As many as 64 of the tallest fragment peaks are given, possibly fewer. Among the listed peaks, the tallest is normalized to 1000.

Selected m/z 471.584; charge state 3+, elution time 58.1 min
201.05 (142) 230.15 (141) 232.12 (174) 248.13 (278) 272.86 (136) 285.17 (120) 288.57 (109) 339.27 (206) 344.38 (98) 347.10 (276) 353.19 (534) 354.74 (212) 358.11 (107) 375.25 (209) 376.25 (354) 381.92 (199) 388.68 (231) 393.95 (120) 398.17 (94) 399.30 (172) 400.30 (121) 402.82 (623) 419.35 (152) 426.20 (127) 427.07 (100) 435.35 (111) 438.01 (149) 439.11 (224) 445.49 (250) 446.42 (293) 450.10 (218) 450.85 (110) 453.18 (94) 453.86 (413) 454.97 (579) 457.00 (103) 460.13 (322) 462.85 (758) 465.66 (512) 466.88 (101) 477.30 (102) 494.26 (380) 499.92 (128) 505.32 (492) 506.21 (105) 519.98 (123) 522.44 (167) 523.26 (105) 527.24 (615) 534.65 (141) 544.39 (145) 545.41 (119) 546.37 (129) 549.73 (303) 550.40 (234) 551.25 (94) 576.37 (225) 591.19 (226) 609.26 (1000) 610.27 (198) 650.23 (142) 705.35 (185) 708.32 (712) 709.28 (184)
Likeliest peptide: FK[+229.1629]AEVDFDGR
Match confidence: 99%
Also possible: none close
Modifications: a TMT 6/10/11-plex tag on K2; Elemental formula: C61[13C]4H98N15[15N]O19; Calculated mass: 1411.7299 Da; Backbone bonds with an ion: 7 of 9; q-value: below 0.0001; Source protein: Proton-coupled zinc antiporter SLC30A9, mitochondrial (SLC30A9, Q6PML9); Measured neutral mass: 1411.730 Da; Stretches of unproven order: F1-K2, G9-R10
Peak annotations:
232.12: y2
347.10: y3
353.19: b4++
354.74: y6++
402.82: b5++
419.35: y7++
454.97: y8++
460.13: b6++
465.66: p-H2O+++
494.26: y4
505.32: b2
506.21: b2 isotope
576.37: b3
609.26: y5
610.27: y5 isotope
705.35: b4
708.32: y6
709.28: y6 isotope

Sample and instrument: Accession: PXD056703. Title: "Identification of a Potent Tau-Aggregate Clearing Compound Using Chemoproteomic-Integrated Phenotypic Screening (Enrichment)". Derived from Homo sapiens. Live SH-SY5Y cells treated with probe (5 µM) ± competitor (25 µM) 30 min; lysis, CuAAC click to biotin-azide, MeOH/CHCl3 precipitation, reduction/alkylation, streptavidin enrichment, on-bead trypsin digestion, TMT labelling, fractionation; Orbitrap Fusion Lumos. Conditions of this sample: strain: SH-SY5Y; material: cell lysate; extract: streptavidin enrichment of probe-labelled proteins. Cleavage enzyme: trypsin. Acquired on Orbitrap Fusion Lumos with CID. Fragment m/z values are accurate only to about 0.5.